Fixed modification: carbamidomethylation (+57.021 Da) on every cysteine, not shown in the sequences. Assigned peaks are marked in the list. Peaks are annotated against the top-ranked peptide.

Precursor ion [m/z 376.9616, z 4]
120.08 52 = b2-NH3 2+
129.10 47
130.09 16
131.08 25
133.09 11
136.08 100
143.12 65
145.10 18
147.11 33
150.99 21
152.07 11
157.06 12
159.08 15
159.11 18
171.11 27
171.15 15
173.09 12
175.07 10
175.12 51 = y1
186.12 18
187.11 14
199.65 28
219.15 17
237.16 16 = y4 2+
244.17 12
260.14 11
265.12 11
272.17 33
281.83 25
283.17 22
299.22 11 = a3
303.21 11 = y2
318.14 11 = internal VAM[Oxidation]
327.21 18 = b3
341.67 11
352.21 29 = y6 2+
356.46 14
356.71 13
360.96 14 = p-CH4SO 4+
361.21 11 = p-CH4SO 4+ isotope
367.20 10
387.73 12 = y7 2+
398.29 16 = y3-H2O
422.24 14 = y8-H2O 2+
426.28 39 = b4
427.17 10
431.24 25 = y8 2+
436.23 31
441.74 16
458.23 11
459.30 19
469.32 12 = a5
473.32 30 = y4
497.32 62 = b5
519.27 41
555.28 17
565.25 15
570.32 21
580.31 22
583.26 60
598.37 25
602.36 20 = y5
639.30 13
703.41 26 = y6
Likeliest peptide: VRAVAM[Oxidation]SATEGLKR
Confidence: very high, 99%
PTMs: oxidation on M6
Chemical formula: C62H113N21O20S
Mass error: -1.2 ppm
Matched intensity: 33%
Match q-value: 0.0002
Species: Arabidopsis thaliana
Measured neutral mass: 1503.817 Da
Residues whose order the peaks leave open: V1-A3, G11-L12

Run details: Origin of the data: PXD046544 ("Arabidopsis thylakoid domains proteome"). The biological material was derived from Arabidopsis thaliana. Recorded for this sample: strain: Col-0; genotype: wild type; material: thylakoid stroma lamellae fraction. The peptides result from digestion with trypsin. MS/MS on Q Exactive, fragmentation by HCD.